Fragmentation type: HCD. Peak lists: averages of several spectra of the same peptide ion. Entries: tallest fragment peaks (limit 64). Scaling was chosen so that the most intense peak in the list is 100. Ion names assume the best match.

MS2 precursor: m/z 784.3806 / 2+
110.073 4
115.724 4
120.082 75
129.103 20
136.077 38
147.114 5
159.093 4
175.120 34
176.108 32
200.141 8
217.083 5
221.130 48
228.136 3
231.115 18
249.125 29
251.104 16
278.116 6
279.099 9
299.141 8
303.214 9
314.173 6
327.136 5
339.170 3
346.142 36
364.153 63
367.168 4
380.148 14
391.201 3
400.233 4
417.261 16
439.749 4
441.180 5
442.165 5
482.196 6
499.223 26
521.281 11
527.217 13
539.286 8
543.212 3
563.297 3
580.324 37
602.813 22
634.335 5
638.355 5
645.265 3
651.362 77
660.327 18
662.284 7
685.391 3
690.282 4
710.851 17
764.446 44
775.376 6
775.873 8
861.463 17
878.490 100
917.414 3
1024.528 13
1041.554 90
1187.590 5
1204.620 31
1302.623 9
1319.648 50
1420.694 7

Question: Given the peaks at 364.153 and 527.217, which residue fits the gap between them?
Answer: The spacing of 163.064 matches tyrosine (Y), whose residue mass is 163.063.

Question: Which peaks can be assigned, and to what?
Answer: 120.08 immonium F, 136.08 immonium Y, 175.12 y1, 200.14 int NL-CO, 217.08 int TD, 221.13 a2, 228.14 int NL, 231.12 b2-H2O, 249.13 b2, 251.10 int DY-CO, 278.12 int YN, 279.10 int DY, 299.14 int YY-CO, 303.21 y2, 327.14 int YY, 346.14 b3-H2O, 364.15 b3, 380.15 int TDY, 391.20 int YNL, 400.23 y3-NH3, 417.26 y3, 439.75 y7++, 441.18 int YYN, 442.17 int DYY, 499.22 a4, 521.28 y8++, 527.22 b4, 543.21 int TDYY, 563.30 y4-NH3, 580.32 y4, 602.81 y9++, 634.34 y5-NH3, 651.36 y5, 660.33 y10++, 662.28 a5, 690.28 b5, 710.85 y11++, 764.45 y6, 775.38 precursor-H2O++, 775.87 precursor-NH3++, 861.46 y7-NH3, 878.49 y7, 917.41 b7, 1024.53 y8-NH3, 1041.55 y8, 1187.59 y9-NH3, 1204.62 y9, 1302.62 y10-NH3, 1319.65 y10, 1420.69 y11

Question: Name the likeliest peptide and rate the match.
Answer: FTDYYNLAYNKR (confidence 99%)